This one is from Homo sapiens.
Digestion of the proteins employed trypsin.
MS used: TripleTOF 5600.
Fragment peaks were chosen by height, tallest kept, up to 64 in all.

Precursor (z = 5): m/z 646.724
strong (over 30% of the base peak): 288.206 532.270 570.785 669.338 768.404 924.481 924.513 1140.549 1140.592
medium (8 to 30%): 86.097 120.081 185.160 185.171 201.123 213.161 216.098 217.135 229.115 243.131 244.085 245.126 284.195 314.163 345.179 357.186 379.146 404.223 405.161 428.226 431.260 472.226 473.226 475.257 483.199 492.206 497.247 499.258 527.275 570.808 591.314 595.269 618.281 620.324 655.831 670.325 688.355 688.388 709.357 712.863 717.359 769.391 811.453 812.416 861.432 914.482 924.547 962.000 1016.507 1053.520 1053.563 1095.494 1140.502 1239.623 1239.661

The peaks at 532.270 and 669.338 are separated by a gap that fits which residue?
The gap equals 137.068 and corresponds to histidine (H), which has a residue mass of 137.059.

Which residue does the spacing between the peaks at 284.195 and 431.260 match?
Between the peaks lies a gap of 147.065, matching phenylalanine (F), for which the residue mass is 147.068.

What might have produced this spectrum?
LVAFC[+57.0215]PFASSQVALENANAVSEGVVHEDLR, 99%

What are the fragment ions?
86.097 = immonium L/I, 120.081 = immonium F, 213.161 = b2, 216.098 = internal SQ, 284.195 = b3, 288.206 = y2, 379.146 = internal AFC[+57.0215], 405.161 = internal FC[+57.0215]P, 431.260 = b4, 499.258 = y14^3+, 527.275 = y9^2+, 532.270 = y4, 570.785 = y10^2+, 620.324 = y11^2+, 655.831 = y12^2+, 669.338 = y5, 670.325 = b6-H2O, 688.355 = b6, 712.863 = y13^2+, 717.359 = y20^3+, 768.404 = y6, 924.481 = y8, 962.000 = y18^2+, 1053.520 = y9, 1140.549 = y10, 1239.623 = y11

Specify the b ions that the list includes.
b2, b3, b4 and b6.

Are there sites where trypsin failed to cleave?
There are none.

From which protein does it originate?
Nucleolar protein 56 (NOP56, O00567), residues 48 to 77.

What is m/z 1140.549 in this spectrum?
The peak at m/z 1140.549 comes from y10, that is, the last 10 residues (SEGVVHEDLR), charge 1+.